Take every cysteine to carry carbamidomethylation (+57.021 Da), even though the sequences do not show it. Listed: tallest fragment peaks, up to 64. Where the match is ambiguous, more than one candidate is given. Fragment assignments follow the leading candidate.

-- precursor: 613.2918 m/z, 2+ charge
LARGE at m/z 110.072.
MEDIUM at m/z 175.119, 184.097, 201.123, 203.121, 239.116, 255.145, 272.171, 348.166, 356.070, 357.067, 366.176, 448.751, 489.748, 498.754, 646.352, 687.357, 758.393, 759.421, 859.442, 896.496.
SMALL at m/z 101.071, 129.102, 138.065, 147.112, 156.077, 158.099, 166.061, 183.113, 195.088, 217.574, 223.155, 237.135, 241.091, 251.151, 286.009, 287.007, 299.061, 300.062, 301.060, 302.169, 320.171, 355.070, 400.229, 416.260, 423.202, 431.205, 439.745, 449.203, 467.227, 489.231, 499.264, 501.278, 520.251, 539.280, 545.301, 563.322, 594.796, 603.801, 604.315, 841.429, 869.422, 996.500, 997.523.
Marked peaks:
147.112	y1+
129.102	y1-H2O+
489.231	y7-H2O++
203.121	a2+
101.071	imm. Q
Suggested sequence: MVQEAEK[Succinyl]YK
Reliability: 55%
Neutral mass: 1224.569 Da

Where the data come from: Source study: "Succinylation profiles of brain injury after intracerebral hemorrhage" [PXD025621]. Sample: Mus musculus. Brain tissue lysed in urea buffer with nicotinamide and trichostatin A, trypsin-digested, succinyllysine peptides enriched with antibody beads, C18 ZipTip desalting; EASY-nLC 1200 reverse-phase gradient, Q Exactive HF(-X) data-dependent HCD, label-free quantification. Experimental condition: strain: C57BL/6; material: brain tissue; treatment: sham (saline injection); time: 3 days after surgery; extract: succinyllysine-enriched peptides. Digestion protease: trypsin. Instrument: Q Exactive HF, HCD.